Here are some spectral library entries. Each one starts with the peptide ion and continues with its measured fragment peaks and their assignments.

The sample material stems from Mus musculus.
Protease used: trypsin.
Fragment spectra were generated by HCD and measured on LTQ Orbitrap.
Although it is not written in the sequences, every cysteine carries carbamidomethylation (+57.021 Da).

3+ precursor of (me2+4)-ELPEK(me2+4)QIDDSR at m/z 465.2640
  [134.111,999] a1
  [134.121,17]
  [158.092,26] y1-NH3
  [175.119,67] y1
  [183.149,13]
  [199.107,15]
  [245.125,30] y2-NH3
  [247.194,29] a2
  [262.151,661] y2
  [318.197,20]
  [377.177,85] y3
  [387.254,39] int PEK(me2+4)
  [446.253,15]
  [447.253,58] y7++
  [487.321,16]
  [492.210,22] y4
  [500.339,37] int LPEK(me2+4)
  [511.775,19] y8++
  [515.312,35] int PEK(me2+4)Q
  [517.339,16]
  [551.796,16]
  [560.301,282] y9++
  [600.402,11]
  [605.291,27] y5
  [607.838,15] y10-H2O++
  [608.335,20] y10-NH3++
  [616.842,182] y10++
  [628.396,47] int PEK(me2+4)QI
  [632.355,50]
  [715.342,15] y6-H2O
  [716.319,12] y6-NH3
  [733.346,57] y6
  [743.425,72] int PEK(me2+4)QID
  [761.398,29]
  [856.510,57]
  [858.451,181]
  [893.500,35] y7
  [971.534,117]
  [1022.537,36] y8
  [1119.592,18] y9
Chance of being right: 90%

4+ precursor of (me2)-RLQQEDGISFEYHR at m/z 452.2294
  [114.128,196]
  [116.140,285]
  [120.081,308] immonium F
  [136.076,399] immonium Y
  [143.118,151]
  [157.097,156]
  [157.145,133] a1
  [158.093,137] y1-NH3
  [175.119,999] y1
  [185.092,142]
  [205.185,139]
  [207.113,266]
  [257.215,106]
  [272.171,108]
  [288.203,571]
  [312.173,147]
  [329.193,131]
  [356.891,117]
  [369.224,820]
  [426.286,238] b3
  [443.314,121]
  [475.242,336] y3
  [528.824,199]
  [529.835,680]
  [554.344,135] b4
  [585.368,187]
  [586.374,488]
  [604.283,362] y4
  [605.828,178]
  [606.334,187]
  [607.846,250]
  [751.352,188] y5
  [756.422,181]
  [777.362,116]
  [830.478,179]
  [838.383,497] y6
  [885.465,198]
  [941.439,143]
  [1050.507,220]
  [1163.594,239]
Chance of being right: 90%